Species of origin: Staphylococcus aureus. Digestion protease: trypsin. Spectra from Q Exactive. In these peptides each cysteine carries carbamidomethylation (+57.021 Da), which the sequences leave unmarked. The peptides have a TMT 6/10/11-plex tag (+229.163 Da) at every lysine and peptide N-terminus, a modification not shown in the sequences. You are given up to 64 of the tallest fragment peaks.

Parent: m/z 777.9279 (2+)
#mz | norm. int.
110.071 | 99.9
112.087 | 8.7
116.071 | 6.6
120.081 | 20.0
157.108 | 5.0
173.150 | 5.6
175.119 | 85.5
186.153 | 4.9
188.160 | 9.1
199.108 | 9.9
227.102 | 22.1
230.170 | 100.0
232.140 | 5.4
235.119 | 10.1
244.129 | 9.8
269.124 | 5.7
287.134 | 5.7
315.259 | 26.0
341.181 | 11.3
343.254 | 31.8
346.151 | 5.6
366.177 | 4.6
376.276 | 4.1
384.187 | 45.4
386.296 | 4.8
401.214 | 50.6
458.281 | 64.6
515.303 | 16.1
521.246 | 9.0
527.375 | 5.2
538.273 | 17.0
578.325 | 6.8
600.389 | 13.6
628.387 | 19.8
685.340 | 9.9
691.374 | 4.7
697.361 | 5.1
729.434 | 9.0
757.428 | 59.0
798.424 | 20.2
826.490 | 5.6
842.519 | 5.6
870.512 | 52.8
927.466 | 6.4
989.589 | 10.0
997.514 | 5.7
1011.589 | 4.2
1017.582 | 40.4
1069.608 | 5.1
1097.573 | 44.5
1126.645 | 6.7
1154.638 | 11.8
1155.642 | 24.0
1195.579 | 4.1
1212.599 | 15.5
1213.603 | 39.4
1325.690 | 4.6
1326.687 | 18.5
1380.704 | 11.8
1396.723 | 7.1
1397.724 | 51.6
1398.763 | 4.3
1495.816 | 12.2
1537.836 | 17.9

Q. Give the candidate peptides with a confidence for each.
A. LDGLELFHPER, very strong

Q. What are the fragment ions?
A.
mz,ion
110.071,imm(H)
112.087,imm(R-NH3)
120.081,imm(F)
157.108,y1-H2O
175.119,y1
199.108,int PE-CO
227.102,int PE
230.170,intact tag
235.119,int HP
287.134,y2-NH3
315.259,a1
343.254,b1
384.187,y3-NH3
401.214,y3
458.281,b2
515.303,b3
521.246,y4-NH3
538.273,y4
600.389,a4
628.387,b4
685.340,y5
729.434,a5
757.428,b5
798.424,y6
842.519,a6
870.512,b6
927.466,y7
989.589,a7
1017.582,b7
1097.573,y9
1126.645,a8
1154.638,b8
1195.579,y10-NH3
1212.599,y10